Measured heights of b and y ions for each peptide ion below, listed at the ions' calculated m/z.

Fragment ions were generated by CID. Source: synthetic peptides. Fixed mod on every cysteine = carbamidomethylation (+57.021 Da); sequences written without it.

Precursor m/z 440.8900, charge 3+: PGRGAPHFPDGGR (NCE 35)
145.085=1 [y3++]
155.081=1 [b2]
156.095=1 [b3++]
175.119=3 [y1]
184.606=1 [b4++]
202.598=1 [y4++]
220.124=1 [b5++]
232.140=1 [y2]
251.124=8 [y5++]
268.651=1 [b6++]
289.162=18 [y3]
311.183=1 [b3]
324.659=11 [y6++]
337.180=59 [b7++]
368.204=1 [b4]
393.188=1 [y7++]
404.189=5 [y4]
410.714=92 [b8++]
459.241=2 [b9++]
477.233=1 [y9++]
501.242=100 [y5]
516.754=10 [b10++]
536.294=2 [b6]
545.265=1 [b11++]
573.776=2 [b12++]
612.305=7 [y12++]
648.310=18 [y6]
673.353=14 [b7]
785.369=1 [y7]
820.421=2 [b8]
917.474=1 [b9]

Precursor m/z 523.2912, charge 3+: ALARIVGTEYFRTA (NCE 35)
174.106=2 [y3++]
185.128=10 [b2]
191.103=4 [y2]
247.640=3 [y4++]
256.166=3 [b3]
263.179=12 [b5++]
312.713=9 [b6++]
329.171=30 [y5++]
341.224=12 [b7++]
347.204=18 [y3]
391.748=19 [b8++]
393.693=13 [y6++]
412.267=12 [b4]
444.217=15 [y7++]
456.269=100 [b9++]
472.727=17 [y8++]
494.272=88 [y4]
522.261=1 [y9++]
525.351=1 [b5]
537.801=19 [b10++]
611.335=14 [b11++]
624.419=30 [b6]
656.854=3 [y11++]
657.336=89 [y5]
681.441=11 [b7]
689.385=13 [b12++]
692.373=76 [y12++]
739.909=26 [b13++]
782.488=12 [b8]
786.378=13 [y6]
887.426=2 [y7]
911.531=22 [b9]
944.447=8 [y8]
1074.594=1 [b10]
1383.738=1 [y12]

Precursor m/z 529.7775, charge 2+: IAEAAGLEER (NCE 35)
175.119=4 [y1]
185.128=16 [b2]
302.158=1 [y5++]
304.162=9 [y2]
314.171=12 [b3]
337.677=5 [y6++]
373.196=1 [y7++]
385.208=18 [b4]
433.204=30 [y3]
437.717=25 [y8++]
456.245=40 [b5]
473.235=9 [y9++]
513.267=9 [b6]
546.288=13 [y4]
603.310=100 [y5]
626.351=13 [b7]
674.347=46 [y6]
745.384=34 [y7]
755.393=7 [b8]
874.427=43 [y8]
884.436=5 [b9]
945.464=5 [y9]

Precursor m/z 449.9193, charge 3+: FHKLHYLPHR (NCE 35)
143.071=1 [b2++]
175.119=13 [y1]
205.119=5 [y3++]
207.118=3 [b3++]
285.135=44 [b2]
312.178=4 [y2]
332.190=21 [b5++]
343.193=7 [y5++]
409.231=100 [y3]
411.722=23 [y6++]
413.230=8 [b3]
468.264=13 [y7++]
470.264=43 [b7++]
518.790=4 [b8++]
522.315=27 [y4]
526.314=6 [b4]
532.312=61 [y8++]
587.319=19 [b9++]
600.841=30 [y9++]
663.373=7 [b5]
685.378=19 [y5]
822.437=3 [y6]
826.436=1 [b6]
935.521=2 [y7]
939.520=1 [b7]